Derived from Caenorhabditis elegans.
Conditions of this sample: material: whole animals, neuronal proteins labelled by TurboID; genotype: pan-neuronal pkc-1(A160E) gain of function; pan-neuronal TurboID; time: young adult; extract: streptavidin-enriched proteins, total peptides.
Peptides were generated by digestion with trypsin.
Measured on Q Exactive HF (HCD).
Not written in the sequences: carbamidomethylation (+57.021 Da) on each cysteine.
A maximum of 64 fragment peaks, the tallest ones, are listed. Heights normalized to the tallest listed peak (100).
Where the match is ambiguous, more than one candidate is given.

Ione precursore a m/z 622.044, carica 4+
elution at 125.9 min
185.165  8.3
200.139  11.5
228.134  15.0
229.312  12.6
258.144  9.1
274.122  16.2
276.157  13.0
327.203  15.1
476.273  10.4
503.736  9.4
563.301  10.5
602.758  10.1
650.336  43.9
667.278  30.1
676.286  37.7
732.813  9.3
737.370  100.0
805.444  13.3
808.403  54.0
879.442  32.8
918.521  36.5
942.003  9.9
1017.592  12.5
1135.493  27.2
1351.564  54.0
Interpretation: LCYVAHDFESELAAAASSSSLEK
How sure: 99%
Alternative assignments: -
Formula: C107H165N27O39S; Calculated monoisotopic mass: 2484.1479 Da; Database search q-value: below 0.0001; Protein: Actin (act-5, O45815); Protein positions: 216-238; Observed mass: 2484.147 Da
Peak labels: {"y2-H2O": 258.144, "b2": 274.122, "y2": 276.157, "internal-LAAA": 327.203, "y4": 476.273, "y5": 563.301, "b10-H2O^2": 602.758, "y6": 650.336, "b11-H2O^2": 667.278, "b11^2": 676.286, "y7": 737.370, "y8": 808.403, "y9": 879.442, "b9": 1135.493, "b11": 1351.564}